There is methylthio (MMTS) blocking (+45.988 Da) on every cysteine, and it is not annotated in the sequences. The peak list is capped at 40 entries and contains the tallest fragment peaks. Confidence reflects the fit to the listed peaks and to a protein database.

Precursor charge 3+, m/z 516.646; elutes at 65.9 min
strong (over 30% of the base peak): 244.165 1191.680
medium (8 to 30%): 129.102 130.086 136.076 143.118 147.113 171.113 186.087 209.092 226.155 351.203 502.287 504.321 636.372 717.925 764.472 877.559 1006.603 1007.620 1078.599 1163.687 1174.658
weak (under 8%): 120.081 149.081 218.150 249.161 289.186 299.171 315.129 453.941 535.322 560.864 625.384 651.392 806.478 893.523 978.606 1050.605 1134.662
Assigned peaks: y1 +K = 147.113, y2 +P = 244.165, y9^2 = 504.321, y10^2 +L = 560.864, y11^2 +E = 625.384, y13^2 +GQ = 717.925, b2 +LG = 171.113, b3 +Q = 299.171, b10 = 1078.599, b11 +I = 1191.680, y1-H2O = 129.102, y1-NH3 = 130.086, y2-H2O = 226.155, b11-NH3 = 1174.658, a2 = 143.118, a10 = 1050.605, a11 = 1163.687, int. GQ = 186.087, int. GQE = 315.129
Peptide call: LGQELGNRPLIIPK 0.99
Intensity explained: 68% | Bond coverage: 9 of 13 | Order not fixed by the main ion series: G6-L10

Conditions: Species: Marchantia polymorpha. Enzymatic digestion was performed using trypsin. How were the spectra acquired? On Orbitrap Exploris 480, using HCD.